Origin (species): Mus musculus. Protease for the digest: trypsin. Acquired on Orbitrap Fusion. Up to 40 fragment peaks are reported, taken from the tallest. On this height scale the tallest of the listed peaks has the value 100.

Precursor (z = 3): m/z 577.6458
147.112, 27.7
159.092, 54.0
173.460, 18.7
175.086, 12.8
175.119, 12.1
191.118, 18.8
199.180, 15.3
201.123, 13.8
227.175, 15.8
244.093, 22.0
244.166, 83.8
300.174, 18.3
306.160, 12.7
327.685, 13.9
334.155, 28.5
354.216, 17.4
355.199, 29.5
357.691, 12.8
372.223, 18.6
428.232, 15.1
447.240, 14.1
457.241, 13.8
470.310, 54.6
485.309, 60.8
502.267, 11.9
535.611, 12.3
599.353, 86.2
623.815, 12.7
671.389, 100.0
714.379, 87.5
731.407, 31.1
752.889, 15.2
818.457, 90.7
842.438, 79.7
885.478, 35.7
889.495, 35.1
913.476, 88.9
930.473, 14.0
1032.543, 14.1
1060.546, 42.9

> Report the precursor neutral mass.
1729.916 Da. Working: subtract the proton mass 1.00728 from the m/z, then multiply by 3.

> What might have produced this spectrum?
RLSLEDQAFWLQPK (very strong, 99%)

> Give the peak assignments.
y1 147.112, immonium W 159.092, LS internal 201.123, DQ internal 244.093, y2 244.166, WL internal 300.174, FW-CO internal 306.160, y5-NH3^2 327.685, FW internal 334.155, y3-H2O 354.216, y3-NH3 355.199, b6^2 357.691, y3 372.223, WLQ internal 428.232, FWL internal 447.240, b8^2 457.241, b4 470.310, y4 485.309, b5 599.353, b10^2 623.815, y5 671.389, b6 714.379, y6 818.457, b7 842.438, a8 885.478, y7 889.495, b8 913.476, a9 1032.543, b9 1060.546

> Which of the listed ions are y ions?
y1, y2, y3, y4, y5, y6 and y7.

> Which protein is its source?
Stabilin-1 (Stab1, Q8R4Y4), residues 1034 to 1047.